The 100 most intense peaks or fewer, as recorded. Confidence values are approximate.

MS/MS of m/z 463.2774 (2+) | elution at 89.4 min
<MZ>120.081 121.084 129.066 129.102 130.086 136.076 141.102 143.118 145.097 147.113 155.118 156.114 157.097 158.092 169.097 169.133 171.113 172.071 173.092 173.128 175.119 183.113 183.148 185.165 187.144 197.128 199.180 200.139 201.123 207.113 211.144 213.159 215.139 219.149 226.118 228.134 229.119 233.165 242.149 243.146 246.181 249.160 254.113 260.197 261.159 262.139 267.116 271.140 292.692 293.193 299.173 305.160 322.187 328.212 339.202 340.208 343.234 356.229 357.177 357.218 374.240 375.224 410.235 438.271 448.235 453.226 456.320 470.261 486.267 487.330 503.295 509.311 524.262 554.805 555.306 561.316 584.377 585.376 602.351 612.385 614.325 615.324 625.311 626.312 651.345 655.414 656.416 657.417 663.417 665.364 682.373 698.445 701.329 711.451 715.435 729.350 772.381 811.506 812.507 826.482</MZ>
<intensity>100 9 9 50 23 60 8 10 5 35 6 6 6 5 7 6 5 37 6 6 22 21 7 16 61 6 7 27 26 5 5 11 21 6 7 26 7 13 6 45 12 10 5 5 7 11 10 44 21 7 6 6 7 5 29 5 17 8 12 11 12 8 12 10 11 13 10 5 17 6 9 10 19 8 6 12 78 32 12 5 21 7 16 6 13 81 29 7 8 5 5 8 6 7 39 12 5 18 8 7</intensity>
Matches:
1. (carb)-AGVAPLQVK	0.90
Calculated mass: 924.5393 Da | Precursor error: +1.1 ppm | Backbone bonds with an ion: 7 of 8 | Protein: Filamin-A (FLNA, P21333) | Position in protein: 1478-1486 | Order not fixed by the main ion series: P5-L6
Ion assignments:
* 147.113 = y1 +K
* 246.181 = y2 +V
* 374.240 = y3 +Q
* 584.377 = y5 +PL
* 292.692 = y5^2
* 655.414 = y6 +A
* 328.212 = y6^2
* 811.506 = y8 +GV
* 172.071 = b2 +(carb)-AG
* 271.140 = b3 +V
* 129.102 = y1-H2O
* 130.086 = y1-NH3
* 356.229 = y3-H2O
* 243.146 = a3
* 228.134 = internal-GVA
* 339.202 = internal-PLQ
* 438.271 = internal-PLQV
* 293.193 = y5^2+i
* 340.208 = internal-PLQ+i
* 585.376 = y5+i
* 656.416 = y6+i
* 657.417 = y6+2i
* 812.507 = y8+i

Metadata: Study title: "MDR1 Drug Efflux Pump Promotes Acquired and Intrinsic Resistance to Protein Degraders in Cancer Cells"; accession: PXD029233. Source organism: Homo sapiens. Sample details: strain: SUM159; material: cancer cells; resistance: MZ1-resistant; extract: total proteome. Digestion was done with trypsin. Note that fragmentation was by HCD.